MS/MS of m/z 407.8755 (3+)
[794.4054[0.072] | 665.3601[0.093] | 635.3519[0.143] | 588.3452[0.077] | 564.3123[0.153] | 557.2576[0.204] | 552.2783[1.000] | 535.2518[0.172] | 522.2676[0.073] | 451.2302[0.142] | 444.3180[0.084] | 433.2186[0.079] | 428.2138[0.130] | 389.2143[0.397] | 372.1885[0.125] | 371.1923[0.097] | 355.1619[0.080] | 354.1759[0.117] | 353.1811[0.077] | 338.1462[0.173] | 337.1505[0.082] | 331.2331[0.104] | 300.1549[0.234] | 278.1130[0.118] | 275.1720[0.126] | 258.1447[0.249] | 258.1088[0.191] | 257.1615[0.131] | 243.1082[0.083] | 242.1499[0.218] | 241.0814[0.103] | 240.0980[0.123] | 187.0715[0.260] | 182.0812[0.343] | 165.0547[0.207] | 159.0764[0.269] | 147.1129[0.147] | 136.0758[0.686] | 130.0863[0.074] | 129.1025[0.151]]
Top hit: DALQEIYNQK
How sure: near certain, 99%
Runners-up: n/a
Mods: none
Backbone bonds with an ion: 8 of 9
Peak identities:
m/z 129.1025: y1-H2O
m/z 130.0863: y1-NH3
m/z 136.0758: imm(Y)
m/z 147.1129: y1
m/z 159.0764: a2
m/z 187.0715: b2
m/z 240.0980: int QE-H2O
m/z 242.1499: int LQ
m/z 243.1082: int NQ
m/z 257.1615: y2-H2O
m/z 258.1088: int QE
m/z 258.1447: y2-NH3
m/z 275.1720: y2
m/z 278.1130: int YN
m/z 300.1549: b3
m/z 353.1811: int LQE-H2O
m/z 371.1923: int LQE
m/z 372.1885: y3-NH3
m/z 389.2143: y3
m/z 428.2138: b4
m/z 535.2518: y4-NH3
m/z 552.2783: y4
m/z 557.2576: b5
m/z 665.3601: y5
m/z 794.4054: y6

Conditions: The sample was obtained from Homo sapiens. The digest was prepared with trypsin. Peptide fragmentation: HCD.